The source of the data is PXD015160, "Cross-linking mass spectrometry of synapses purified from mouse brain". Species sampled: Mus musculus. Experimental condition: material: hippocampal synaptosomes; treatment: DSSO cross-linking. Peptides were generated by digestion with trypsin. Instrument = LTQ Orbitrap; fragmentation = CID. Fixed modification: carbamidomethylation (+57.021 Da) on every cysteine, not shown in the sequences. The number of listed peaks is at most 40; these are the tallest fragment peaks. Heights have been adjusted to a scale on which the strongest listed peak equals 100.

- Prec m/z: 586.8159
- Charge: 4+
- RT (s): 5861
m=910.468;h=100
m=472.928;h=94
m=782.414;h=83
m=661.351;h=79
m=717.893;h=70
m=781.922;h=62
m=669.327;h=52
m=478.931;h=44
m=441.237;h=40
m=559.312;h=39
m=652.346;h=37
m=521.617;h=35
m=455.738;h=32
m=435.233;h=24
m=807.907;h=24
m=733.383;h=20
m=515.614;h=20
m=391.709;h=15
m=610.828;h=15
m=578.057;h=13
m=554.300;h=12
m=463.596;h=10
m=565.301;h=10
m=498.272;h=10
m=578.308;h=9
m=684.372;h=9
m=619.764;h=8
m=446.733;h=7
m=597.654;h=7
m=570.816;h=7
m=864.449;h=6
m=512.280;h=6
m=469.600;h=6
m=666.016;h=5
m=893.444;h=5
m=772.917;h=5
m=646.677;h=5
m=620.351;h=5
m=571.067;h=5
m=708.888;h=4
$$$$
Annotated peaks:
- y4, 554.30
- y5 +D, 669.33
- y6 +L, 782.41
- y6^2, 391.71
- y7 +Q, 910.47
- y7^2, 455.74
- y8^2 +L, 512.28
- b8^2, 498.27
- b10^2 +PQ, 610.83
- b11^2 +T, 661.35
- b11^3, 441.24
- b12^2 +L, 717.89
- b12^3, 478.93
- b13^2 +Q, 781.92
- b13^3, 521.62
- b14^3 +L, 559.31
- b15^3 +D, 597.65
- b16^3 +F, 646.68
- b17^3 +L, 684.37
- b18^3 +M[+15.9949], 733.38
- y7-NH3, 893.44
- y7-H2O^2, 446.73
- b11-H2O^2, 652.35
- b12-H2O^2, 708.89
- b13-H2O^2, 772.92
- parent-CH4SO^4, 570.82
- parent-CH4SO^4+i, 571.07
Potential peptides: {"RVQTERPQPQTLQLDFLM[+15.9949]K": 0.99}
Modifications: oxidation on M18
Bonds covered: 10 of 18
Source protein: Dynactin subunit 6 (Dctn6, Q9WUB4)
Position in protein: 151-169
Taxon: Mus musculus
Precursor neutral mass: 2343.234 Da